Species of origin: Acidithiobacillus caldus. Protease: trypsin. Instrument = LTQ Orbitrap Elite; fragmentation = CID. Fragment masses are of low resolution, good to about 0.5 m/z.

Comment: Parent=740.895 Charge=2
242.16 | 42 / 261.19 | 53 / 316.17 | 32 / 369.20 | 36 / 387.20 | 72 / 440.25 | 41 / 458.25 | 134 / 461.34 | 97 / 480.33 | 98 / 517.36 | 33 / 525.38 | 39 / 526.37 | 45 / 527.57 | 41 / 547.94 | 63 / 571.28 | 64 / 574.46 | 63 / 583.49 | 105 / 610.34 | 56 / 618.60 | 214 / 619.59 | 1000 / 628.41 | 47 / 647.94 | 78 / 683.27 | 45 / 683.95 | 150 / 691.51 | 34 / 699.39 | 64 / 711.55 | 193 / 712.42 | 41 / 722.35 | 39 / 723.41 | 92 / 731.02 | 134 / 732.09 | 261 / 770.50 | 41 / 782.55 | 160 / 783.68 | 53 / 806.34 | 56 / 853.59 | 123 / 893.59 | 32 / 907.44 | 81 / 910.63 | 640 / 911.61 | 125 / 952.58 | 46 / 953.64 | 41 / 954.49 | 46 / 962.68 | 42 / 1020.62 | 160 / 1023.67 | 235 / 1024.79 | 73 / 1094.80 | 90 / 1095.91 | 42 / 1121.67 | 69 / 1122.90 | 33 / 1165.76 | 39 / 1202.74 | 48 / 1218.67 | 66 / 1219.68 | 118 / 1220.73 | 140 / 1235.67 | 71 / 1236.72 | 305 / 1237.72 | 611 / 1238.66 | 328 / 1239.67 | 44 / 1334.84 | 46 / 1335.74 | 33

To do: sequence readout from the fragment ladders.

The precursor is at m/z 740.895, its charge is 2+, and its neutral mass is 1479.775 Da.

The y series is read from the C-terminus and starts from water plus a proton (19.018):
y2 261.19: +242.17 = a gap that could be E + L/I, or K/Q + N
y4 461.34: +200.15 = a gap that could be A + E, or C + P, or L/I + S, or T + V
y5 574.46: +113.12 = L/I
y6 711.55: +137.09 = H
y7 782.55: +71.00 = A
y8 853.59: +71.04 = A
y9 910.63: +57.04 = G
y10 1023.67: +113.04 = L/I
y11 1094.80: +71.13 = A
y12 1165.76: +70.96 = A
From the last y ion to the whole peptide (MH+): 315.02 = a gap that could be E + W

b-ion ladder, read starting at the N-terminus, from a single proton (1.007):
b ion 316.17: +315.16 = a gap that could be E + W
b ion 387.20: +71.03 = A
b ion 458.25: +71.05 = A
b ion 571.28: +113.03 = L/I
b ion 628.41: +57.13 = G
b ion 699.39: +70.98 = A
b ion 770.50: +71.11 = A
b ion 907.44: +136.94 = H
b ion 1020.62: +113.18 = L/I
b ion 1121.67: +101.05 = T
b ion 1220.73: +99.06 = V
b ion 1334.84: +114.11 = N
(MH+ - H2O) less the final b ion: 127.93 = K/Q

These singly charged ions give only part of the sequence: {315.16}AALGAAHLTVN(K/Q). Read L as L or I.

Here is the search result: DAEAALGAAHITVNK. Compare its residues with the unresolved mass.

DAE accounts for the 315.16 gap (calc. 315.107).
Its calculated mass is 1479.768 Da, and the precursor gives 1479.775.

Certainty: 0.99
Labelled peaks:
y2 261.19
b3 316.17
b4-H2O 369.20
b4 387.20
b5-H2O 440.25
b5 458.25
y4 461.34
y11²⁺ 547.94
b6 571.28
y5 574.46
y12²⁺ 583.49
b7-H2O 610.34
b7 628.41
y13²⁺ 647.94
b8 699.39
y6 711.55
y6 isotope 712.42
parent-H2O²⁺ 732.09
b9 770.50
y7 782.55
y7 isotope 783.68
y8 853.59
y9-NH3 893.59
b10 907.44
y9 910.63
y9 isotope 911.61
b11 1020.62
y10 1023.67
y10 isotope 1024.79
y11 1094.80
y11 isotope 1095.91
b12 1121.67
y12 1165.76
b13-H2O 1202.74
b13 1220.73
b14 1334.84
b14 isotope 1335.74